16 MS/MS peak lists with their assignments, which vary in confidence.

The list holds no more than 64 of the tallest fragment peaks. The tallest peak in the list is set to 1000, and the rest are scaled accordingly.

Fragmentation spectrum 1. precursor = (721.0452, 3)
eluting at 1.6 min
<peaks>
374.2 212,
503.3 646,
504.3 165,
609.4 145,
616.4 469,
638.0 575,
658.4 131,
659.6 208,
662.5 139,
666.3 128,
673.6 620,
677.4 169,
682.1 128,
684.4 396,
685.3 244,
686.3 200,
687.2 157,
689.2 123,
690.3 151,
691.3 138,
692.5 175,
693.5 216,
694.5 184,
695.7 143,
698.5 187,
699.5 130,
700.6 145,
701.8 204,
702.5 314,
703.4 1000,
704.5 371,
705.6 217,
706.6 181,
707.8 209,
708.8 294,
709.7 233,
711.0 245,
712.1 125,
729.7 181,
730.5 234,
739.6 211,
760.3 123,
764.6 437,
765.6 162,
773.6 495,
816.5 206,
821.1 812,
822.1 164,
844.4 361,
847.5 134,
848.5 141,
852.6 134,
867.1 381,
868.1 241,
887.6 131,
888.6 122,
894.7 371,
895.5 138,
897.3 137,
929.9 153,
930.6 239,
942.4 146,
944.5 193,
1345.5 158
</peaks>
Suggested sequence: VGSDVLLC(cam)PLYGALSLEAQR (0.99)
Elemental formula: C95H157N25O30S | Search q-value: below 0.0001 | Observed mass: 2160.114 Da | Residues the ladder does not order: V1-V5, P9-Y11, A18-R20
Annotation:
  374.2 y3
  503.3 y4
  616.4 y5
  703.4 y6
  816.5 y7
  887.6 y8
  944.5 y9
  659.6 y12^2
  739.6 y13^2
  852.6 y15^2
  684.4 b7
  844.4 b8
  609.4 b11^2
  638.0 b12^2
  673.6 b13^2
  773.6 b15^2
  894.7 b17^2
  764.6 b15-18^2
  821.1 b16-18^2
  504.3 y4 13C
  704.5 y6 13C

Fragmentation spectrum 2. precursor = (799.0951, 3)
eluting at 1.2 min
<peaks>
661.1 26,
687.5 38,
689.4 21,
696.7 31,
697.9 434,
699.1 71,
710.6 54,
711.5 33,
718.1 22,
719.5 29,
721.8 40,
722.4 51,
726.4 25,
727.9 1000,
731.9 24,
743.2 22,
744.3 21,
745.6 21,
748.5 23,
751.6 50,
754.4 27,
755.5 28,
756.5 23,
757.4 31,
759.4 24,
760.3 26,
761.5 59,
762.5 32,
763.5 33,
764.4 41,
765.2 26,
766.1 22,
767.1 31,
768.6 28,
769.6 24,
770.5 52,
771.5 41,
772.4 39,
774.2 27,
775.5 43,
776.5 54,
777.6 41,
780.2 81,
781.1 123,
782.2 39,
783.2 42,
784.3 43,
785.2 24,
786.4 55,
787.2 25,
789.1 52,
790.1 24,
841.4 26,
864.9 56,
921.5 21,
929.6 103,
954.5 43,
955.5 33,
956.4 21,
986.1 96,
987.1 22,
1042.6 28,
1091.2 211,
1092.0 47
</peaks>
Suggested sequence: ITPLIEQVQNVNHQLVEQHR (0.90)
Elemental formula: C104H171N33O32 | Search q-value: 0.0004 | Observed mass: 2394.263 Da | Residues the ladder does not order: I1-T2, P3-L4, E6-Q14, L15-R20
Annotation:
  781.1 y6
  929.6 y15^2
  986.1 y16^2
  1091.2 y18^2
  727.9 y18^3
  782.2 y6 13C

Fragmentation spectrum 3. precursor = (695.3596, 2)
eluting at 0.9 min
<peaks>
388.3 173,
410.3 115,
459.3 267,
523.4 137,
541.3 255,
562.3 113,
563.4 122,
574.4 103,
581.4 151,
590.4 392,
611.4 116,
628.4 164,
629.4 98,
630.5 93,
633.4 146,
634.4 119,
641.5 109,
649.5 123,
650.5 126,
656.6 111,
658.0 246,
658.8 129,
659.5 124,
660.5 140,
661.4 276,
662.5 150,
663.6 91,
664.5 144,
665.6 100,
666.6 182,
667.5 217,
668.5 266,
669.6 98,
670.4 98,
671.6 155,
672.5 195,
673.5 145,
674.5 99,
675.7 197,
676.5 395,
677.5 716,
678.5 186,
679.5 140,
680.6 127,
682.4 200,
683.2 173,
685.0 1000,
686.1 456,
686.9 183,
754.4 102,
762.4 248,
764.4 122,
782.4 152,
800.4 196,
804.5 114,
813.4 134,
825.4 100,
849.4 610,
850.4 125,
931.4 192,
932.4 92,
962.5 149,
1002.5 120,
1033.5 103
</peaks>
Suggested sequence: EVQALSTAMANVR (0.99)
Elemental formula: C57H100N18O20S | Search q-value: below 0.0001 | Observed mass: 1388.705 Da | Residues the ladder does not order: E1-V2, Q3-A4, N11-R13
Annotation:
  388.3 y3
  459.3 y4
  590.4 y5
  661.4 y6
  762.4 y7
  849.4 y8
  962.5 y9
  581.4 y11^2
  541.3 b5
  628.4 b6
  800.4 b8
  1002.5 b10
  410.3 b4-18
  523.4 b5-18
  782.4 b8-18
  662.5 y6 13C
  850.4 y8 13C

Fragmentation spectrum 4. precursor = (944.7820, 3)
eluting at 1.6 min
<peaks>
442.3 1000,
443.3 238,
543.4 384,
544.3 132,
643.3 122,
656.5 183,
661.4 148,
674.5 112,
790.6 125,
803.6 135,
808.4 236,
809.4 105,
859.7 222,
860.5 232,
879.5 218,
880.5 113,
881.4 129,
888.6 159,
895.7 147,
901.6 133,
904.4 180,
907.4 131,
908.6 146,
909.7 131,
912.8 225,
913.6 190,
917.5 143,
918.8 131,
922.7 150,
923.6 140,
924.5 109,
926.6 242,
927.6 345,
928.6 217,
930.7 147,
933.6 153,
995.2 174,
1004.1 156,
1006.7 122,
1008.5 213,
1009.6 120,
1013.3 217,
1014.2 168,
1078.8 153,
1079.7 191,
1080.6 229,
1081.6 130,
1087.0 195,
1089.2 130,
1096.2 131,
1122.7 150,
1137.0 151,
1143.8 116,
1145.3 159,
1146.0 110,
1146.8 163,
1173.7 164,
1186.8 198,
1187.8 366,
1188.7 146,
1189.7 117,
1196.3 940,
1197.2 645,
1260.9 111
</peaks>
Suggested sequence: AEIFSLFAENNM(ox)ELTDSTM(ox)LTPGLR (0.45); else AEIFSLFAENNM(ox)ELTDSTM(ox)LTPGIR (0.45)
Leucine and isoleucine cannot be told apart here.
Observed mass: 2831.324 Da
Annotation (top candidate):
  442.3 y4
  543.4 y5
  656.5 y6
  904.4 y8
  1013.3 y18^2
  1186.8 y21^2
  661.4 b6
  808.4 b7
  879.5 b8
  1008.5 b9
  1122.7 b10
  1089.2 b19^2
  1196.3 b21^2
  643.3 b6-18
  1006.7 b18-18^2
  443.3 y4 13C
  544.3 y5 13C
  809.4 b7 13C
  880.5 b8 13C
  1009.6 b9 13C

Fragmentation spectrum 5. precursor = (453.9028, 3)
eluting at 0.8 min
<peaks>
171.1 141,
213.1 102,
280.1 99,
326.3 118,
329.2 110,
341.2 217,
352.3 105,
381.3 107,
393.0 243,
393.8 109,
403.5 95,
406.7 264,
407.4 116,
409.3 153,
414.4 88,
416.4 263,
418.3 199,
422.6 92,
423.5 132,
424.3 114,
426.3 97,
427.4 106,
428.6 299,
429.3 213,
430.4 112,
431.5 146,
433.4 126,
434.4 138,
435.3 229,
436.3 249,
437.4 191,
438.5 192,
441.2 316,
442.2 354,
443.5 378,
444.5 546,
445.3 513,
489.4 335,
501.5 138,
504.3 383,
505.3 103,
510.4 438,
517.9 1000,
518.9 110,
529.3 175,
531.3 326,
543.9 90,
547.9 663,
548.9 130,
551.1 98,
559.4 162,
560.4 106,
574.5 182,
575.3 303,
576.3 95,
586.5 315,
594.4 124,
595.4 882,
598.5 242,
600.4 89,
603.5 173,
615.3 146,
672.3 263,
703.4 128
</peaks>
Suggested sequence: AVAVGMQQADTLR (0.99)
Elemental formula: C56H98N18O19S | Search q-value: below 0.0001 | Observed mass: 1358.687 Da | Residues the ladder does not order: A1-V2, A3-V4, G5-M6, D10-R13
Annotation:
  504.3 y4
  575.3 y5
  703.4 y6
  352.3 y6^2
  416.4 y7^2
  510.4 y9^2
  595.4 y11^2
  171.1 b2
  341.2 b4
  529.3 b6
  329.2 b7^2
  505.3 y4 13C
  576.3 y5 13C

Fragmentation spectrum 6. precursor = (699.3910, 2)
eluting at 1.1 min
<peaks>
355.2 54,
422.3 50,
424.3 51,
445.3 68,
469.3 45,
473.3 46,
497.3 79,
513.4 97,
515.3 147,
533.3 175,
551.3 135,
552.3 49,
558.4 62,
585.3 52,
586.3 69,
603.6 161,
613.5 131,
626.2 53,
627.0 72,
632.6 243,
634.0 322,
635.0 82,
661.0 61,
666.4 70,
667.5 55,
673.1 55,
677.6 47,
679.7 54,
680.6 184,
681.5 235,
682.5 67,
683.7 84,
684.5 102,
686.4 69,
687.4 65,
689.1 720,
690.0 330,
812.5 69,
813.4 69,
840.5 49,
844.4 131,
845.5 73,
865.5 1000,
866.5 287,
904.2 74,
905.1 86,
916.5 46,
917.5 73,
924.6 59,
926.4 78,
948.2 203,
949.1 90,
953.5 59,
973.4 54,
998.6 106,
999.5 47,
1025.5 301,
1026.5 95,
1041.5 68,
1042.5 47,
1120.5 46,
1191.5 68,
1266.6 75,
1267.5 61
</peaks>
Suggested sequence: TASLC(cam)PPIIGLQK (0.90)
Elemental formula: C62H108N16O18S | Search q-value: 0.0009 | Observed mass: 1396.767 Da | Residues the ladder does not order: T1-A2, S3-L4, P6-I8, G10-K13
Annotation:
  445.3 y4
  558.4 y5
  865.5 y8
  1025.5 y9
  513.4 y9^2
  613.5 y11^2
  533.3 b5
  840.5 b8
  953.5 b9
  355.2 b4-18
  515.3 b5-18
  812.5 a8
  866.5 y8 13C
  1026.5 y9 13C

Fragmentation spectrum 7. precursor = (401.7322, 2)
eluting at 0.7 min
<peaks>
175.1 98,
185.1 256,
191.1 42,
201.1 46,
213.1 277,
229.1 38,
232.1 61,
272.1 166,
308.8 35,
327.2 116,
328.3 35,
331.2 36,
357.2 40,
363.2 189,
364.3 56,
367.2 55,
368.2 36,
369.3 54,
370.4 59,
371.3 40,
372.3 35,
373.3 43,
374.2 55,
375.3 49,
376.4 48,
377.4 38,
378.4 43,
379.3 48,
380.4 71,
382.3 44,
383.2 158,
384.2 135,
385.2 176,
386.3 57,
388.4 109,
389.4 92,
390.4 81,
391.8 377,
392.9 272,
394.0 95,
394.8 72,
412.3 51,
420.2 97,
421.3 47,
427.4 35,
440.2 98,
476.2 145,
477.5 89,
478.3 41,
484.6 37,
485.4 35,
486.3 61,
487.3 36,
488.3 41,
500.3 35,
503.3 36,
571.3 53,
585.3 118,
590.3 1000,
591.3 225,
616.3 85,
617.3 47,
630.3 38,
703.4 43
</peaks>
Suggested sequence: VLNLMGR (0.99)
Elemental formula: C34H63N11O9S | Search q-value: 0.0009 | Observed mass: 801.450 Da | Residues the ladder does not order: none
Annotation:
  175.1 y1
  232.1 y2
  363.2 y3
  476.2 y4
  590.3 y5
  703.4 y6
  213.1 b2
  327.2 b3
  440.2 b4
  571.3 b5
  185.1 a2
  364.3 y3 13C
  591.3 y5 13C

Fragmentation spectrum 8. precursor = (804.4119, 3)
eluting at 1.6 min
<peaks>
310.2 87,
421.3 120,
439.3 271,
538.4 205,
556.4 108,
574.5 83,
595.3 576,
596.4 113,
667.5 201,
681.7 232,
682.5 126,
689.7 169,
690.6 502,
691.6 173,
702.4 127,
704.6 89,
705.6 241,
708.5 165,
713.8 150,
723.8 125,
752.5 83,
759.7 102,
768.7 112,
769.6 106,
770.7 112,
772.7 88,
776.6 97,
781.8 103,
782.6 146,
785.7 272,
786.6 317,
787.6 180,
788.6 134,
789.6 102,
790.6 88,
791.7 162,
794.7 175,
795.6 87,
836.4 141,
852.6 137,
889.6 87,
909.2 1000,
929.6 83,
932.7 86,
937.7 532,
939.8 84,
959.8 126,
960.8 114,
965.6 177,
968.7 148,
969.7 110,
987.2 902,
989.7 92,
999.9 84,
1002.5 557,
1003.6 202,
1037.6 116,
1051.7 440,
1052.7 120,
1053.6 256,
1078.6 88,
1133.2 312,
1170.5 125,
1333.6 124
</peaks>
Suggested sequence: (pyro)-QPGFPEHILPAYLEQLGVEYK (0.99)
Elemental formula: C115H167N25O32 | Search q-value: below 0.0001 | Observed mass: 2410.214 Da | Residues the ladder does not order: Q1-I8, P10-Y12
Annotation:
  310.2 y2
  439.3 y3
  538.4 y4
  595.3 y5
  708.5 y6
  836.4 y7
  965.6 y8
  1078.6 y9
  705.6 y12^2
  889.6 b8
  1002.5 b9
  1333.6 b12
  667.5 b12^2
  852.6 b15^2
  909.2 b16^2
  937.7 b17^2
  987.2 b18^2
  1051.7 b19^2
  1133.2 b20^2
  421.3 y3-18
  596.4 y5 13C
  1003.6 b9 13C

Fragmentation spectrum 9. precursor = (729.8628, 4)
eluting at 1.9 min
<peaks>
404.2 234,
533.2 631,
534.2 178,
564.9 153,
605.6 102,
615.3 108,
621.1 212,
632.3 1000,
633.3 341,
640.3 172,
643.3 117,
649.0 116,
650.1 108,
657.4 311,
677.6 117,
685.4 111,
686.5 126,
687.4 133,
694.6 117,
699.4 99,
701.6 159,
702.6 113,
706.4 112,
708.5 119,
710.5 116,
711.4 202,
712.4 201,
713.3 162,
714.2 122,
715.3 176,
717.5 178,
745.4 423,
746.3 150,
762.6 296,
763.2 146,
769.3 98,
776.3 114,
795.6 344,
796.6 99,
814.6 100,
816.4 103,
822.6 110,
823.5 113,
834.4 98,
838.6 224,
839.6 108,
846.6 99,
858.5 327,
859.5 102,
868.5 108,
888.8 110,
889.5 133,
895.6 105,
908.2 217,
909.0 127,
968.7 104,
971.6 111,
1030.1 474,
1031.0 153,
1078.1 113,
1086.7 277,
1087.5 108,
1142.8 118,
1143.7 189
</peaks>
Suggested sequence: TALENQPNLM(ox)IFQQAVEDLIVENDR (0.45); else TALENQPNLM(ox)LFQQAVEDLIVENDR (0.45)
Leucine and isoleucine cannot be told apart here.
Observed mass: 2915.422 Da
Annotation (top candidate):
  404.2 y3
  533.2 y4
  632.3 y5
  745.4 y6
  838.6 y14^2
  968.7 y16^2
  657.4 b6
  868.5 b8
  908.2 b16^2
  1030.1 b18^2
  1086.7 b19^2
  615.3 y5-17
  640.3 b6-17
  858.5 y7 or b15^2
  534.2 y4 13C
  633.3 y5 13C
  746.3 y6 13C

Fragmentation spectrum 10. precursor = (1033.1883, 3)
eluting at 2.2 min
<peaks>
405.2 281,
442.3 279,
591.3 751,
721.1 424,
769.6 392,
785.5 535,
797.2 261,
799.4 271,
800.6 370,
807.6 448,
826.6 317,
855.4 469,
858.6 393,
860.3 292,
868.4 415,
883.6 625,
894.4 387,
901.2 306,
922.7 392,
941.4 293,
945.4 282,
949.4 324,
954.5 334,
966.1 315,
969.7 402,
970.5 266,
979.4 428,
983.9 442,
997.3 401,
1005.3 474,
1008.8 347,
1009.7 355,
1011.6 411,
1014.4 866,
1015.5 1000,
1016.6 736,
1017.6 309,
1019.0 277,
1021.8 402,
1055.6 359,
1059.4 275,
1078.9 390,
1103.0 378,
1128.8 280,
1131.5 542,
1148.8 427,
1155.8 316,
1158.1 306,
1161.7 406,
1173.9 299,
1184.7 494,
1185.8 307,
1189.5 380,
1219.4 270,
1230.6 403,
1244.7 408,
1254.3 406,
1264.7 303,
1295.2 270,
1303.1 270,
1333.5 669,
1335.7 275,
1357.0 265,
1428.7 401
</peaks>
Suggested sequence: SALVENGIATVQAGAGIVLDSVPQSEADETR (0.90)
Elemental formula: C130H217N37O50 | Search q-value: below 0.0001 | Observed mass: 3096.543 Da | Residues the ladder does not order: S1-A9, T10-V11, Q12-A13, G16-V18, D20-S21, V22-S25, A27-D28, E29-R31
Annotation:
  405.2 y3
  591.3 y5
  1131.5 y10
  1333.5 y12
  858.6 y16^2
  894.4 y17^2
  922.7 y18^2
  855.4 b9
  1055.6 b11
  826.6 b18^2
  983.9 b21^2
  1189.5 b25^2
  1254.3 b26^2

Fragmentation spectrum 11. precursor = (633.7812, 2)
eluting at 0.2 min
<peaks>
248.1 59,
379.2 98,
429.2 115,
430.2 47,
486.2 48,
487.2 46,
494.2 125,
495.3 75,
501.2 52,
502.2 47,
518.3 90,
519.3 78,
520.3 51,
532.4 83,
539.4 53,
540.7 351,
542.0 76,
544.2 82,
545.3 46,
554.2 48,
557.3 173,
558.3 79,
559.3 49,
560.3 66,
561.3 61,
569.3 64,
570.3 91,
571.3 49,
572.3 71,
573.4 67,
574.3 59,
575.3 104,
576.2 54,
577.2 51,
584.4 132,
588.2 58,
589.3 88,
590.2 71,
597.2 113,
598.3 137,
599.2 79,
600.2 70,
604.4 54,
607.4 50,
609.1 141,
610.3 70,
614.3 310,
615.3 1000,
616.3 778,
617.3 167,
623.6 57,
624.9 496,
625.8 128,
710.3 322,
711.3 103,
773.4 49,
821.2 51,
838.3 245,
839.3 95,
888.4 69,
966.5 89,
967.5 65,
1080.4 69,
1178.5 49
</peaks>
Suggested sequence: VSNQQTDDMTK (0.99)
Elemental formula: C49H83N15O22S | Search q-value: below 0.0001 | Observed mass: 1265.548 Da | Residues the ladder does not order: T10-K11
Annotation:
  248.1 y2
  379.2 y3
  494.2 y4
  609.1 y5
  710.3 y6
  838.3 y7
  966.5 y8
  1080.4 y9
  540.7 y9^2
  584.4 y10^2
  429.2 b4
  557.3 b5
  773.4 b7
  888.4 b8
  821.2 y7-17
  575.3 y10-18^2
  624.9 precursor-18^2
  558.3 b5 13C
  711.3 y6 13C
  839.3 y7 13C
  967.5 y8 13C

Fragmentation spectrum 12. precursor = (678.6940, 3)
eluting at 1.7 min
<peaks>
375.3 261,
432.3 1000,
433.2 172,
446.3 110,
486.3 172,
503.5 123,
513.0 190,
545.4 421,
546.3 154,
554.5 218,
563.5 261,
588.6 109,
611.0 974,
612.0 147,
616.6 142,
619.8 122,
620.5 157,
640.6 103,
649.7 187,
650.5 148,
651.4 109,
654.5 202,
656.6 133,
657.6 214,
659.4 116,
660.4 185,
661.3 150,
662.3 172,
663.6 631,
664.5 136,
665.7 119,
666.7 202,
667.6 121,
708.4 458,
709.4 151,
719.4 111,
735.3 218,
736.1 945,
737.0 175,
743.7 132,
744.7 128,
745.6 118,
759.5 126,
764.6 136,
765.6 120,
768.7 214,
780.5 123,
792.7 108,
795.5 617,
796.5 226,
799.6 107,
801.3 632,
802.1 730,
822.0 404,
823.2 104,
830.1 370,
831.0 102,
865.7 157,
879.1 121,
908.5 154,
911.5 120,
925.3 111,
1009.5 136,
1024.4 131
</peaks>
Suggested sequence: SMLNPNAALLTLSYLGAER (0.99)
Elemental formula: C89H148N24O28S | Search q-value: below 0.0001 | Observed mass: 2033.060 Da | Residues the ladder does not order: S1-N4, P5-L10, A17-R19
Annotation:
  375.3 y3
  432.3 y4
  545.4 y5
  708.4 y6
  795.5 y7
  908.5 y8
  1009.5 y9
  446.3 b4
  620.5 b12^2
  802.1 b15^2
  433.2 y4 13C
  546.3 y5 13C
  709.4 y6 13C
  796.5 y7 13C

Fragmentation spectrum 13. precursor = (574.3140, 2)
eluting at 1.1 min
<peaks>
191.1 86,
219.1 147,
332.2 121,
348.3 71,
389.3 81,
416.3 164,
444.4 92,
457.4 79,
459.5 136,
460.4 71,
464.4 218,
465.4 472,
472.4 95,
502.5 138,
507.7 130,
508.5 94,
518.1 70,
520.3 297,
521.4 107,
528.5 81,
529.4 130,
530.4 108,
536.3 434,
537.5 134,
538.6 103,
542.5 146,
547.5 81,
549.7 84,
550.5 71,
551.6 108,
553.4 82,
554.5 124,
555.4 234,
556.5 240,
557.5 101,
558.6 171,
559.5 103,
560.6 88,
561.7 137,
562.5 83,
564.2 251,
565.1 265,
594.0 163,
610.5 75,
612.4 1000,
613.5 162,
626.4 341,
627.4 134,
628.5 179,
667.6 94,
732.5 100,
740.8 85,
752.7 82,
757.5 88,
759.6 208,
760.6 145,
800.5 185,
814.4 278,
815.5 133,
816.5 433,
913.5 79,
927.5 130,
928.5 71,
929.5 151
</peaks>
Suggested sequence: AFLGM(ox)PVGAIR (0.95)
Elemental formula: C52H86N14O13S | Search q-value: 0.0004 | Observed mass: 1146.613 Da | Residues the ladder does not order: A1-F2, P6-V7, G8-R11
Annotation:
  416.3 y4
  612.4 y6
  759.6 y7
  816.5 y8
  929.5 y9
  465.4 y9^2
  219.1 b2
  332.2 b3
  389.3 b4
  536.3 b5
  732.5 b7
  191.1 a2
  537.5 b5 13C
  613.5 y6 13C

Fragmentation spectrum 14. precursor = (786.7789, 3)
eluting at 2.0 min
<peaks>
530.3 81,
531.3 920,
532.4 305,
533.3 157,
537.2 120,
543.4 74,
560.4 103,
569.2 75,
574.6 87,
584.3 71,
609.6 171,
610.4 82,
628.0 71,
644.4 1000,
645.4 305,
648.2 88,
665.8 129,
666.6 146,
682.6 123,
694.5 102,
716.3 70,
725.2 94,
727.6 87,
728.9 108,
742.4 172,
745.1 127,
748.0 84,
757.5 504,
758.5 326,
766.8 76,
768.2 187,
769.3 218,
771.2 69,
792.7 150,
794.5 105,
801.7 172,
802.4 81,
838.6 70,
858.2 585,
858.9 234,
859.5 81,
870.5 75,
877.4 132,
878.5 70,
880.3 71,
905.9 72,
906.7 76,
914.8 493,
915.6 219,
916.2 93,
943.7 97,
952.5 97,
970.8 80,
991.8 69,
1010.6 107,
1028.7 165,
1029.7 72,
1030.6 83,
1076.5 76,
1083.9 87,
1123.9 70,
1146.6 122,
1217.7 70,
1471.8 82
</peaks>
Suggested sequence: LM(ox)EFPSGVLGVALGTILLPSLSK (0.90)
Elemental formula: C109H184N24O31S | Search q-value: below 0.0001 | Observed mass: 2357.315 Da | Residues the ladder does not order: L1-F4, P5-V8, L9-V11, P19-K23
Annotation:
  531.3 y5
  644.4 y6
  757.5 y7
  870.5 y8
  1028.7 y10
  537.2 b4
  877.4 b8
  1146.6 b11
  1217.7 b12
  609.6 b12^2
  665.8 b13^2
  694.5 b14^2
  745.1 b15^2
  801.7 b16^2
  858.2 b17^2
  914.8 b18^2
  1010.6 y10-18
  532.4 y5 13C
  645.4 y6 13C
  878.5 b8 13C
  1029.7 y10 13C

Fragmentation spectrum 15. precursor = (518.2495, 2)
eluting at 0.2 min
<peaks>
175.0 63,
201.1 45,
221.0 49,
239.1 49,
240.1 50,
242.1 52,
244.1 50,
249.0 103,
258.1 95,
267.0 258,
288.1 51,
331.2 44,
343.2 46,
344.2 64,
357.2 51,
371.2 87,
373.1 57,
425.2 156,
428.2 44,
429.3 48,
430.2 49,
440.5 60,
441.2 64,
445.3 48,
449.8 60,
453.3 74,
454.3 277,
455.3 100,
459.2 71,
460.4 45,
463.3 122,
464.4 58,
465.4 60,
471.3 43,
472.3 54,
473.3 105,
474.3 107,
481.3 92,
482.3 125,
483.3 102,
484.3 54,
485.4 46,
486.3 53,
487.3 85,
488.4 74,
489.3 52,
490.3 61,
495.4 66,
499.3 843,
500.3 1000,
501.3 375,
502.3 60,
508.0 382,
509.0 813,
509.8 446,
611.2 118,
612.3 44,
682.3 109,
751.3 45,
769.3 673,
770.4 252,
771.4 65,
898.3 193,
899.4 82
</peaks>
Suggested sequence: HESAGEHLR (0.99)
Elemental formula: C42H66N16O15 | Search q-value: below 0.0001 | Observed mass: 1034.484 Da | Residues the ladder does not order: A4-G5
Annotation:
  175.0 y1
  288.1 y2
  425.2 y3
  682.3 y6
  769.3 y7
  898.3 y8
  449.8 y8^2
  267.0 b2
  482.3 b5
  751.3 y7-18
  249.0 b2-18
  239.1 a2
  611.2 y5 or b6
  509.0 precursor-18^2
  770.4 y7 13C
  899.4 y8 13C

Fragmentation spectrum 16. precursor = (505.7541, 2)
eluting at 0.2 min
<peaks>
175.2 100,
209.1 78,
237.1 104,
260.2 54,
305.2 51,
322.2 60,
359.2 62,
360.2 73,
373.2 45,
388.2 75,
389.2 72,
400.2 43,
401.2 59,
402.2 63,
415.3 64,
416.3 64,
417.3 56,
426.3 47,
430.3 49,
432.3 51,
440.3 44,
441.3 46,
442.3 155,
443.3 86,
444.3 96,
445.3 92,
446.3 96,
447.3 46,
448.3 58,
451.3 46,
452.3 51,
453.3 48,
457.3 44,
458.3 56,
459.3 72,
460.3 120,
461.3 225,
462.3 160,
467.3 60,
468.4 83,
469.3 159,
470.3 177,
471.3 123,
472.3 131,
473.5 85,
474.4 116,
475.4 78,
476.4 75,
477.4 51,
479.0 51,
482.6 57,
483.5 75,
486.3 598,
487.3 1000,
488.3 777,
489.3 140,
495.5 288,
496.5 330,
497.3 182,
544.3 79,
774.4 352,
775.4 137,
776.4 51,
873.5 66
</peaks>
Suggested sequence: HVDDGQALR (0.98)
Elemental formula: C41H67N15O15 | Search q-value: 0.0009 | Observed mass: 1009.494 Da | Residues the ladder does not order: A7-L8
Annotation:
  175.2 y1
  359.2 y3
  487.3 y4
  544.3 y5
  774.4 y7
  873.5 y8
  237.1 b2
  467.3 b4
  470.3 y4-17
  209.1 a2
  496.5 precursor-18^2
  775.4 y7 13C

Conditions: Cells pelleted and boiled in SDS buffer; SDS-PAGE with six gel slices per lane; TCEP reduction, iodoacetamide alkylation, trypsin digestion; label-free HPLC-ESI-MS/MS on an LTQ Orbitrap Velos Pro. Protein cleavage by trypsin. Run on LTQ Orbitrap Velos. Fragment tolerance: 0.5 m/z.